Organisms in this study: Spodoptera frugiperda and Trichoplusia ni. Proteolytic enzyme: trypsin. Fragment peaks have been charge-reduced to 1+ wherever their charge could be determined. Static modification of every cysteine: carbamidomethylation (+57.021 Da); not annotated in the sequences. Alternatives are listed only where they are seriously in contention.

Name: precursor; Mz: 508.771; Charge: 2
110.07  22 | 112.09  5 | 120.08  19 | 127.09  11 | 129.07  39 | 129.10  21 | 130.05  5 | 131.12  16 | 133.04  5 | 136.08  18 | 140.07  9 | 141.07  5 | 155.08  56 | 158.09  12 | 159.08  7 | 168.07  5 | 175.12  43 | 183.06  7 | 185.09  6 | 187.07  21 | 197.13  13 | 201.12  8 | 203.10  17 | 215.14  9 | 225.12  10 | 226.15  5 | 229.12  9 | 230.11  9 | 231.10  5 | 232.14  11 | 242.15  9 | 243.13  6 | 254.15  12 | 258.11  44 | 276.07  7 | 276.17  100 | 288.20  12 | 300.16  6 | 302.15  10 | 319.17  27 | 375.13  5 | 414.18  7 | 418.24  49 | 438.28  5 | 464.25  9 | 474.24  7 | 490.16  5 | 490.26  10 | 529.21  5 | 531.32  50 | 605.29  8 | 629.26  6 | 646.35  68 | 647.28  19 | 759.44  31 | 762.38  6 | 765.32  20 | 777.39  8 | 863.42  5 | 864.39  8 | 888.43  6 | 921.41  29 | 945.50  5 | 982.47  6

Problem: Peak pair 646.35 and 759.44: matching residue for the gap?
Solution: Observed 113.09, residue mass 113.08, matched to leucine or isoleucine (L/I).

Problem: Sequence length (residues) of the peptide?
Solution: The peptide has 10 residues.

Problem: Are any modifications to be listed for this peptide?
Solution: None to report.

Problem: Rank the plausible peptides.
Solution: AGELDIVSGR
Reliability: 0.99
Not ruled out: none close

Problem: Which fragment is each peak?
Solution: {"immonium R-NH3": 112.09, "b_2": 129.07, "y_1-NH3": 158.09, "y_1": 175.12, "a_3": 230.11, "y_2": 232.14, "b_3": 258.11, "int(GEL)": 300.16, "y_3-NH3": 302.15, "y_3": 319.17, "y_4": 418.24, "y_9-H2O²⁺": 464.25, "y_5": 531.32, "y_6": 646.35, "y_7": 759.44, "y_9": 945.50}

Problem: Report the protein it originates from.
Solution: Transcription initiation factor IIB (LOC118281854, A0A2H1W5H6, Spodoptera frugiperda), residues 238 to 247 (shared; other genes: 1).

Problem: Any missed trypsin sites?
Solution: Count: 0.

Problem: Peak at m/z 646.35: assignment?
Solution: m/z: 646.35 | Ion: y_6 | Description: the last 6 residues (DIVSGR), charge 1+

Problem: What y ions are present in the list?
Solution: y1, y2, y3, y4, y5, y6, y7 and y9.